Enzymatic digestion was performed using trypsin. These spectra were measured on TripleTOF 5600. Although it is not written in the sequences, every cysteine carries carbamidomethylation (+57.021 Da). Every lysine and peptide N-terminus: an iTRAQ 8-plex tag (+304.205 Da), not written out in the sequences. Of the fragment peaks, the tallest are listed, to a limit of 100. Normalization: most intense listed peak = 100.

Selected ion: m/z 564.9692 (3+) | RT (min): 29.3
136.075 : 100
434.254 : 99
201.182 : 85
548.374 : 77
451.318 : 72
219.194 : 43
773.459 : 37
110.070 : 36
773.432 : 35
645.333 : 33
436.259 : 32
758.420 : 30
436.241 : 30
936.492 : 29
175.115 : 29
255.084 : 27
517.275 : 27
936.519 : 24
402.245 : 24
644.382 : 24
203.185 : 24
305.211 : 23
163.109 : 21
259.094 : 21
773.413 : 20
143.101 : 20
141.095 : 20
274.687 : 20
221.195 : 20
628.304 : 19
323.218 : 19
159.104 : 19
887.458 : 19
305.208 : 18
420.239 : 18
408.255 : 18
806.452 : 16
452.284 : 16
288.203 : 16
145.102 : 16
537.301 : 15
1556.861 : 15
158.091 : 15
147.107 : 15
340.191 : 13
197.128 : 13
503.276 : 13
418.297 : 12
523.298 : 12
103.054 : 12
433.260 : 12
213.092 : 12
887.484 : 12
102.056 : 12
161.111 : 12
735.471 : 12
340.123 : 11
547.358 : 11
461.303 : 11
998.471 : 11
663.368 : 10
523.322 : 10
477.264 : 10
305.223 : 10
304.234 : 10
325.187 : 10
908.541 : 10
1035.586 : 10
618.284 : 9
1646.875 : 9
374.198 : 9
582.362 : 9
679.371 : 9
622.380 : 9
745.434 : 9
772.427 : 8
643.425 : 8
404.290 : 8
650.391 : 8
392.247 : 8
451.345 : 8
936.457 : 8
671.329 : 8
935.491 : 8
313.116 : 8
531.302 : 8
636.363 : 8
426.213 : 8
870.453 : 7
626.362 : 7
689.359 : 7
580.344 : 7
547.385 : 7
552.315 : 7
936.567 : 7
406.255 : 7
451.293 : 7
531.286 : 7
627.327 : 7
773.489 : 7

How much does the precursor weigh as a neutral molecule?
With 1.00728 as the proton mass, (m/z − 1.00728) × 3 = 1691.886 Da.

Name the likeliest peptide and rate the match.
- MELQEIQDNIR, high

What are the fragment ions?
102.056,E immonium
158.091,y1-NH3
288.203,y2
402.245,y3
408.255,a1
436.259,b1
517.275,y4
537.301,a2
627.327,y5-H2O
628.304,y5-NH3
645.333,y5
650.391,a3
758.420,y6
806.452,b4
887.458,y7
935.491,b5
998.471,y8-NH3

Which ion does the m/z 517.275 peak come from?
For m/z 517.275, the assignment is y4: the last 4 residues (DNIR), charge 1+.

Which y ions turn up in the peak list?
y2, y3, y4, y5, y6 and y7.

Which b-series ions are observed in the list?
b1, b4 and b5.